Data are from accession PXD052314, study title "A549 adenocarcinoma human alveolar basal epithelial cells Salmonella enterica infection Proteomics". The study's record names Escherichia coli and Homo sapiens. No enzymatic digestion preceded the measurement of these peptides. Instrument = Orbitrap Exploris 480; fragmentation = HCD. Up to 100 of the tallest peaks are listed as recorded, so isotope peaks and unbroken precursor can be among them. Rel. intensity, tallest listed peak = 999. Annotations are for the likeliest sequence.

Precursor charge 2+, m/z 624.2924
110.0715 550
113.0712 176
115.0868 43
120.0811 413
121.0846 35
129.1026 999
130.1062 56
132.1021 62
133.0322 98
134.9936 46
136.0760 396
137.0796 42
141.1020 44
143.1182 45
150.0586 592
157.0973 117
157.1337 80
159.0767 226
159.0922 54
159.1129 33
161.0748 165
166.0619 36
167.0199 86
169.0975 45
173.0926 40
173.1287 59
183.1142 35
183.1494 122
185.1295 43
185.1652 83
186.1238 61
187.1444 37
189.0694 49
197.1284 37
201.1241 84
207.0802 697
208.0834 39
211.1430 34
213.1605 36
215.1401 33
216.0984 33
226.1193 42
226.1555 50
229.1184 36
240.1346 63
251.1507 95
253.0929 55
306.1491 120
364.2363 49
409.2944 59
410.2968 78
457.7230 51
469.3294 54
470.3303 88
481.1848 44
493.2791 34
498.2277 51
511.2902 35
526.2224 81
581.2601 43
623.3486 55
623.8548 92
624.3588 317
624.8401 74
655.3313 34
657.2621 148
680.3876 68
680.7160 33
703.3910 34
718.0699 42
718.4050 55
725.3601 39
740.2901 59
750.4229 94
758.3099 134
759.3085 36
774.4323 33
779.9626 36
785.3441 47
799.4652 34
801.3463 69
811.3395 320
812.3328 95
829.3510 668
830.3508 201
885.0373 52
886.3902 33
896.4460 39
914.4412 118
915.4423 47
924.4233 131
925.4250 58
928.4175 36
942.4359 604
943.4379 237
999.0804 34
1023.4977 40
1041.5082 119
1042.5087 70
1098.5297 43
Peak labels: 150.0586 = y1, 207.0802 = y2, 306.1491 = y3, 159.0767 = b2, 526.2224 = b5, 657.2621 = b6, 758.3099 = b7, 829.3510 = b8, 942.4359 = b9, 1041.5082 = b10, 1098.5297 = b11, 189.0694 = y2-H2O, 811.3395 = b8-H2O, 924.4233 = b9-H2O, 1023.4977 = b10-H2O, 498.2277 = a5, 914.4412 = a9, 129.1026 = internal-VG-CO, 157.0973 = internal-VG, 157.1337 = internal-AI-CO, 173.0926 = internal-TA, 185.1295 = internal-AI, 185.1652 = internal-IV-CO, 213.1605 = internal-IV, 110.0715 = Imm-H, 130.1062 = internal-VG-CO iso1, 208.0834 = y2 iso1, 759.3085 = b7 iso1, 830.3508 = b8 iso1, 915.4423 = a9 iso1, 925.4250 = b9-H2O iso1, 943.4379 = b9 iso1, 1042.5087 = b10 iso1
Possible peptides:
1) GTETHMTAIVGM [very high, 99%]
Modifications: none
Formula: C51H86N14O18S2
Calculated monoisotopic mass: 1246.5686 Da
Precursor mass error: +1.3 ppm
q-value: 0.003
Protein: ATP-citrate synthase (ACLY, P53396)